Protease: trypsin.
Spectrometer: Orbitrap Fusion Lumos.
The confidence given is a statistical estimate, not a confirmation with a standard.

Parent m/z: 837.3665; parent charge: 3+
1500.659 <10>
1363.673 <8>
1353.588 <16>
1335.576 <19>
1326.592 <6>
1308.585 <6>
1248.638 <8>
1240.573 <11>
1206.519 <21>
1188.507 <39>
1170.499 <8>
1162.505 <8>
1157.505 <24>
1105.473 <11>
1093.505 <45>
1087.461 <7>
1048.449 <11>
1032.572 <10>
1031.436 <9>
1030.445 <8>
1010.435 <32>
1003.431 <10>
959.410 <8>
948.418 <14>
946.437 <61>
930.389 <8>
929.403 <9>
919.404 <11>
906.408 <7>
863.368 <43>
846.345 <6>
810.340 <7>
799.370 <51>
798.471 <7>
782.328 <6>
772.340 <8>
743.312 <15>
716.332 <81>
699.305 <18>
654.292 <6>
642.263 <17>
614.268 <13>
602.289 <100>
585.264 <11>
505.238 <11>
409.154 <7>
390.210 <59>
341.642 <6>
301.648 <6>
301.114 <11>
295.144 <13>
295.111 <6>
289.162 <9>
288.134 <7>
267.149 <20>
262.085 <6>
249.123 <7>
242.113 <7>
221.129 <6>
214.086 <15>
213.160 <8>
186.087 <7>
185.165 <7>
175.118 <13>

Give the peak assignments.
y1+ = 175.118 | b2+ = 186.087 | FT-CO internal = 221.129 | FT internal = 249.123 | M(ox)N internal = 262.085 | FF-CO internal = 267.149 | y2+ = 289.162 | FM(ox) internal = 295.111 | FF internal = 295.144 | b3+ = 301.114 | y5++ = 301.648 | y3+ = 390.210 | FM(ox)N internal = 409.154 | y4+ = 505.238 | y5-NH3+ = 585.264 | y5+ = 602.289 | a6+ = 614.268 | b6+ = 642.263 | y6-NH3+ = 699.305 | y6+ = 716.332 | b7+ = 743.312 | b8-H2O+ = 782.328 | y7-CH4SO+ = 799.370 | y7-NH3+ = 846.345 | y7+ = 863.368 | y8-CH4SO+ = 946.437 | b18++ = 1003.431 | y8+ = 1010.435 | b10-H2O+ = 1030.445 | b10+ = 1048.449 | b11-H2O+ = 1087.461 | y9-CH4SO+ = 1093.505 | b11+ = 1105.473 | y9+ = 1157.505 | b12-H2O+ = 1188.507 | b12+ = 1206.519 | y10-CH4SO+ = 1240.573 | b13-H2O+ = 1335.576 | b13+ = 1353.588 | b14+ = 1500.659

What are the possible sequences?
ANDFGHTGFTGTFFFM(ox)NPDTNR (confidence 99%)

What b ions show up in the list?
b2, b3, b6, b7, b10, b11, b12, b13, b14 and b18.

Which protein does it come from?
Beta-lactamase (Fjoh_4807, A5FAG4), residues 380 to 401.

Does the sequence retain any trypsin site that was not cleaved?
Count: 0.

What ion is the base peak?
Peak m/z 602.289 -> y5+: the last 5 residues (PDTNR), charge 1+.